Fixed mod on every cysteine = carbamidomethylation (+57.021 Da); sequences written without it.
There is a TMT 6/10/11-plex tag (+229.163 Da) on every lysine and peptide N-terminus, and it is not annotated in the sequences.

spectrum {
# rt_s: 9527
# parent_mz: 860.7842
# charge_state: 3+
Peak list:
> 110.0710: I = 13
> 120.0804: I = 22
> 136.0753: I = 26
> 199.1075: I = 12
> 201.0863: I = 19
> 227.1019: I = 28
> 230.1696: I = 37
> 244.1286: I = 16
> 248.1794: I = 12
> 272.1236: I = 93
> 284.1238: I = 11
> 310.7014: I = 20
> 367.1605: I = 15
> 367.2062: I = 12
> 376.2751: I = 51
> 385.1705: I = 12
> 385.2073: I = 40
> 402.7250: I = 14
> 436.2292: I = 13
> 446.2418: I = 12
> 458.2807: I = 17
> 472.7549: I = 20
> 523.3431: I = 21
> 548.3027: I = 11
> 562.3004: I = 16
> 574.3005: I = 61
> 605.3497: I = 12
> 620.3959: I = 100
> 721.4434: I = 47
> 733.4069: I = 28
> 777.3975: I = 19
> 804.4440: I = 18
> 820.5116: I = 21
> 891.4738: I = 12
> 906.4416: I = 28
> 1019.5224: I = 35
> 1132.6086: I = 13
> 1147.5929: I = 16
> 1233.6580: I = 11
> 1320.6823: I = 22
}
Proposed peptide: EVFQASANALSTLLEQNVNFR
Conf.: fairly confident
PTMs: only the fixed ones
Formula: C111[13C]4H183N30[15N]O36
Monoisotopic mass: 2579.3547 Da
Mass error: -9.2 ppm
Intensity explained: 31%
Bond coverage: 13 of 20
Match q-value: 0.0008
Order not fixed by the main ion series: E1-V2, A7-A9, Q16-V18, N19-R21
Marked peaks: {"immonium F": 120.0804, "cleaved tag": 230.1696, "y3": 436.2292, "internal VFQA": 446.2418, "b2": 458.2807, "b3": 605.3497, "b4": 733.4069, "y6": 777.3975, "b5": 804.4440, "b6": 891.4738, "y7": 906.4416, "y8": 1019.5224, "y9": 1132.6086, "b9": 1147.5929, "y10": 1233.6580, "y11": 1320.6823}

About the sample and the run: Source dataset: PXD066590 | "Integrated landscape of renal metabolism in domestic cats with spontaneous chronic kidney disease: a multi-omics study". Sample organism: Felis catus. Proteolytic enzyme: trypsin. Data acquired on Orbitrap Fusion Lumos.